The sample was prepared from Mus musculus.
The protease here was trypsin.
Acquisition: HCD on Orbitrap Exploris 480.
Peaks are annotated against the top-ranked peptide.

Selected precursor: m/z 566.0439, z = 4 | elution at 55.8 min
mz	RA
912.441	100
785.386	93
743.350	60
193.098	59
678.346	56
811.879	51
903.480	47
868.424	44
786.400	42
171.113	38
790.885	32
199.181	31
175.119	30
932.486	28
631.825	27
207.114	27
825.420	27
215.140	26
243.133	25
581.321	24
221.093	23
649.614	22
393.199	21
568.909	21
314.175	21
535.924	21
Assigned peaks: {"y1 +R": 175.119, "y7": 785.386, "y7++": 393.199, "y13++": 743.350, "y14++ +H": 811.879, "y15++ +L": 868.424, "b2 +VA": 171.113}
Best candidate: VAELILHGQEEEKPAQDQAR
Assignment confidence: 90%
PTMs: none
Molecular formula: C96H157N29O34
Precursor mass error: +0.8 ppm
Explained intensity: 34%
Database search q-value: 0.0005
Protein match: Protein Noxp20 (Fam114a1, Q9D281)
Neutral mass: 2260.146 Da
Order not shown by the fragments: V1-A2, E3-I5, G8-K13, P14-A19